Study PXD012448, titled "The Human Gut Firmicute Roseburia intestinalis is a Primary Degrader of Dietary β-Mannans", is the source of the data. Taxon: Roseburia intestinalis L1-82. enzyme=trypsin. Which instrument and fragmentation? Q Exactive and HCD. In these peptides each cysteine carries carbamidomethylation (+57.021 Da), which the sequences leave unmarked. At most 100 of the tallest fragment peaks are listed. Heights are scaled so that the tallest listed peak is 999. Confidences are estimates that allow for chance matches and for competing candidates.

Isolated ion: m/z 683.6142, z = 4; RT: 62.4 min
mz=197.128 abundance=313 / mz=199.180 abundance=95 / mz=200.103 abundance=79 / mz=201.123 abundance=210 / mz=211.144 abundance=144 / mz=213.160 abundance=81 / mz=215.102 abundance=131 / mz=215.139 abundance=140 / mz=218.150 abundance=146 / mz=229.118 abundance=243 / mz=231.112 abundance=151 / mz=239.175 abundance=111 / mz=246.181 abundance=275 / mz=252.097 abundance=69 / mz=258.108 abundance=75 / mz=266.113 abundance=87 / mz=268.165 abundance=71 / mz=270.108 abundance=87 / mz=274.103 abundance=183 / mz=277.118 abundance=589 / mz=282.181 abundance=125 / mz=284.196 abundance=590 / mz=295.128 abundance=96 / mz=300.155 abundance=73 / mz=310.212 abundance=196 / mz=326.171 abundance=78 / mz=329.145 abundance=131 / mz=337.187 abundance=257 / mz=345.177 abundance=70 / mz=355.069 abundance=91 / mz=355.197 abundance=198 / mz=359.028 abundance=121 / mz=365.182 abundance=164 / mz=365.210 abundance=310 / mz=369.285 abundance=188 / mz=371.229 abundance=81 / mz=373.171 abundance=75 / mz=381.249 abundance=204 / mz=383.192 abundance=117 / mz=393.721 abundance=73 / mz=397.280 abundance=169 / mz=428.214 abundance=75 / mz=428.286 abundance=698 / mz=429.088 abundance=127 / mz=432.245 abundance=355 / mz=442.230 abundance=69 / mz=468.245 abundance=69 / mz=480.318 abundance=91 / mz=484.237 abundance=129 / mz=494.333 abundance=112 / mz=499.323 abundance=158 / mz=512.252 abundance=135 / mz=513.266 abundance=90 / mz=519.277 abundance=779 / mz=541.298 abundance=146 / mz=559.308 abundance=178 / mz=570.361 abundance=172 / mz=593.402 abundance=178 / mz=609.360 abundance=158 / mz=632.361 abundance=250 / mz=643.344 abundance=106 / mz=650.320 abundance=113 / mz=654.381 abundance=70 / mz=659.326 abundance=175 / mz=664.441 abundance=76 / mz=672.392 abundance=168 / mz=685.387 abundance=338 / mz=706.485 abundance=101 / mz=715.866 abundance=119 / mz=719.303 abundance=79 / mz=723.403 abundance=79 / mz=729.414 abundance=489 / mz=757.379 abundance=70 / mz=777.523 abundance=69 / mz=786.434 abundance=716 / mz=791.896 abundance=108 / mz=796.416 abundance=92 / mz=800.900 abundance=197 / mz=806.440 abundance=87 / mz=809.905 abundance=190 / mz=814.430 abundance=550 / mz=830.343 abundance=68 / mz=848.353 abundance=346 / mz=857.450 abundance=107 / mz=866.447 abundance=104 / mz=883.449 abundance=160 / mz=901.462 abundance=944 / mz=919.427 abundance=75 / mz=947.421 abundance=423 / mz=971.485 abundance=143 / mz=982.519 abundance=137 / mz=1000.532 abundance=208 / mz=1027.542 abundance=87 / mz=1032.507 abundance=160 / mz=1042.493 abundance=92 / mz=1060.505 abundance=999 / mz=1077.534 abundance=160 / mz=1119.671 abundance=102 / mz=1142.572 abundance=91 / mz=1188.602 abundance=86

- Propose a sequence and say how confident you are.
  EGRDFNEVIKEITSIVDGPISGEVK
Probability correct: 0.99

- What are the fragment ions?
  246.181: y2
432.245: y4
519.277: y5
632.361: y6
729.414: y7
365.210: y7(2+)
786.434: y8
393.721: y8(2+)
901.462: y9
1000.532: y10
848.353: b7
947.421: b8
1060.505: b9
1188.602: b10
659.326: b11(2+)
715.866: b12(2+)
809.905: b14(2+)
866.447: b15(2+)
883.449: y9-H2O
442.230: y9-H2O(2+)
982.519: y10-H2O
830.343: b7-H2O
1042.493: b9-H2O
650.320: b11-H2O(2+)
757.379: b13-H2O(2+)
800.900: b14-H2O(2+)
857.450: b15-H2O(2+)
919.427: a8
1032.507: a9
197.128: IT-H2O internal
201.123: SI internal
211.144: PI internal
213.160: VI internal
215.102: VD internal
215.139: IT internal
229.118: EV internal
268.165: GPI internal
270.108: DGP internal
274.103: SGE internal
355.197: GPIS internal
371.229: IKE internal
373.171: SGEV internal
383.192: DGPI internal
484.237: PISGE internal